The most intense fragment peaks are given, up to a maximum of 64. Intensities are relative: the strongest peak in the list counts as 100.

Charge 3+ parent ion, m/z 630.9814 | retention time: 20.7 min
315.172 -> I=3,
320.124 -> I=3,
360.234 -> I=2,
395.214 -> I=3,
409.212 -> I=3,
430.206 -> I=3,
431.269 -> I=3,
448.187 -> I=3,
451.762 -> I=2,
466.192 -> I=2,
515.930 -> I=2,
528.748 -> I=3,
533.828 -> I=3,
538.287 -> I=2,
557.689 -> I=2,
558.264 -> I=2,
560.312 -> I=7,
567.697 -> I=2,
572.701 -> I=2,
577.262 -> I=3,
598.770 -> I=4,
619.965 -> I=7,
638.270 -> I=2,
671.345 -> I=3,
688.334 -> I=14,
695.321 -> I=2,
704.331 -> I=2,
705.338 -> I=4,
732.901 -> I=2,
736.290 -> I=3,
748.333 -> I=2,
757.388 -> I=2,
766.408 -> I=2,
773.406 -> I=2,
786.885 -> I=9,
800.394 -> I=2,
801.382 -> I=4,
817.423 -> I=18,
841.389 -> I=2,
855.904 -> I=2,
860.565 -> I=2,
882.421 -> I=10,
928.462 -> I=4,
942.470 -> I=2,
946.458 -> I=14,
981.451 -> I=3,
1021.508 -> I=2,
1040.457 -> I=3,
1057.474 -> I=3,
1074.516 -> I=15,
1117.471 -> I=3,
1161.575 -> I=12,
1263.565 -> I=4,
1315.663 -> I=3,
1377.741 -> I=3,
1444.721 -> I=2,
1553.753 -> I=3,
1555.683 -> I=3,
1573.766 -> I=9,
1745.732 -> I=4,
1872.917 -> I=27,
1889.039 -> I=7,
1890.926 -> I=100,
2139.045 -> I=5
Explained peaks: 431.269 is y3; 560.312 is y4; 946.458 is y7; 1315.663 is y10; 786.885 is y12++; 704.331 is b5; 817.423 is b6; 409.212 is b6++; 1074.516 is b8; 671.345 is y5-NH3; 528.748 is y8-H2O++; 430.206 is b3-H2O; 558.264 is b4-H2O; 800.394 is b6-NH3; 928.462 is b7-NH3; 1057.474 is b8-NH3; 1890.926 is precursor
Best hit: KW(+3.99)EQQLQEEQEQKR
How sure: moderate, 80%

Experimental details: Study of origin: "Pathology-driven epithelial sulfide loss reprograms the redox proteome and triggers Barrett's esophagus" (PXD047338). Sample: Homo sapiens. Conditions of this sample: material: esophageal biopsy. Digestion protease: trypsin. The instrument used was timsTOF Pro 2.